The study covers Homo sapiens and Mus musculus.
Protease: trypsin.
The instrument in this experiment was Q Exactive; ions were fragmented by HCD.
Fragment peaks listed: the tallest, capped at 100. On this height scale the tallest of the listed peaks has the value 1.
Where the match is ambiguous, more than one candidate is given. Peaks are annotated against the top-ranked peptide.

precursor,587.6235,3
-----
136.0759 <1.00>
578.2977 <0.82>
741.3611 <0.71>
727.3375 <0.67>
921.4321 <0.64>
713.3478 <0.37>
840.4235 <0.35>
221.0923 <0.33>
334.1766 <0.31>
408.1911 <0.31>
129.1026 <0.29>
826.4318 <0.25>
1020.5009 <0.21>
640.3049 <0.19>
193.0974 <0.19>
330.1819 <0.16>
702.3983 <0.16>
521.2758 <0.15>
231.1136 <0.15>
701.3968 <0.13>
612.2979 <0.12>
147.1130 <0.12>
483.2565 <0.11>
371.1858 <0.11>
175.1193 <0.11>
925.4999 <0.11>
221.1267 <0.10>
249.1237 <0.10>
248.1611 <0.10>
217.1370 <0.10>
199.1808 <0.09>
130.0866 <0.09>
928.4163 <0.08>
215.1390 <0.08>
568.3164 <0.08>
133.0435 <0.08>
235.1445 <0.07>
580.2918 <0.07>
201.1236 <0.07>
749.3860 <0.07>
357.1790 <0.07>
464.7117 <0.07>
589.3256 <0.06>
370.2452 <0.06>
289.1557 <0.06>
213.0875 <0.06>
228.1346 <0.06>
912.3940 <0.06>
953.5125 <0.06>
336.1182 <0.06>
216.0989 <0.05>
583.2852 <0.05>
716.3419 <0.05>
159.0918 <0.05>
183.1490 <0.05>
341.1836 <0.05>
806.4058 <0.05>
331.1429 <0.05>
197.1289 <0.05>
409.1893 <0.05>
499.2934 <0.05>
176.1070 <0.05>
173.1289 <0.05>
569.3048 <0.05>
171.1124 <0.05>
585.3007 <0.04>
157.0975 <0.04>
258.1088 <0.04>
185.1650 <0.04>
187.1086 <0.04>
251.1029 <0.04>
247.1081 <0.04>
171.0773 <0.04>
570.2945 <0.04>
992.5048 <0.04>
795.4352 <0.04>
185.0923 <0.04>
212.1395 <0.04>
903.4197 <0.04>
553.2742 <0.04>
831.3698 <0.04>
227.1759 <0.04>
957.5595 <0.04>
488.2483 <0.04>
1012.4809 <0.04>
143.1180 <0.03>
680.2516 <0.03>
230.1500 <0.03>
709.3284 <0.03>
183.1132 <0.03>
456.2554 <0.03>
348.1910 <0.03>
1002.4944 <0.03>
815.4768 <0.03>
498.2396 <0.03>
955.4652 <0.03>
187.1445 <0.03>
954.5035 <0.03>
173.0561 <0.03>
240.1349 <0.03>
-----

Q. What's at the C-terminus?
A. K = lysine.

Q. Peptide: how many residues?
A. It contains 15 residues.

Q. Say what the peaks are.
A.
mz,ion
147.1130,y1 +K
248.1611,y2 +T
408.1911,y3 +C[+57.0215]
521.2758,y4 +I
578.2977,y5 +G
741.3611,y6 +Y
371.1858,y6 2+
840.4235,y7 +V
955.4652,y8 +D
1012.4809,y9 +G
370.2452,b3 +KIQ
499.2934,b4 +E
749.3860,b6 +SY
806.4058,b7 +G
921.4321,b8 +D
1020.5009,b9 +V
129.1026,y1-H2O
130.0866,y1-NH3
230.1500,y2-H2O
903.4197,b8-H2O
1002.4944,b9-H2O
583.2852,b10-H2O 2+
992.5048,a9
143.1180,internal GI-CO
171.1124,internal GI
173.0561,internal GD
193.0974,internal YG-CO
221.0923,internal YG
251.1029,internal SY
258.1088,internal QE
331.1429,internal GIC[+57.0215]
334.1766,internal YGI
336.1182,internal YGD
133.0435,immonium C(cam)
136.0759,immonium Y

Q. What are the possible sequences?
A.
* KIQESYGDVYGIC[+57.0215]TK (0.99)

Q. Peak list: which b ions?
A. b3, b4, b6, b7, b8 and b9.

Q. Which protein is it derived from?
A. Plasma membrane calcium-transporting ATPase 1 (ATP2B1, P20020, Homo sapiens), residues 48 to 62; it is shared, with other genes numbering 1.

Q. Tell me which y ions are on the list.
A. y1, y2, y3, y4, y5, y6, y7, y8 and y9.

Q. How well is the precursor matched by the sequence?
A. Taking 587.6223 as the calculated m/z, the error equals +2.0 ppm.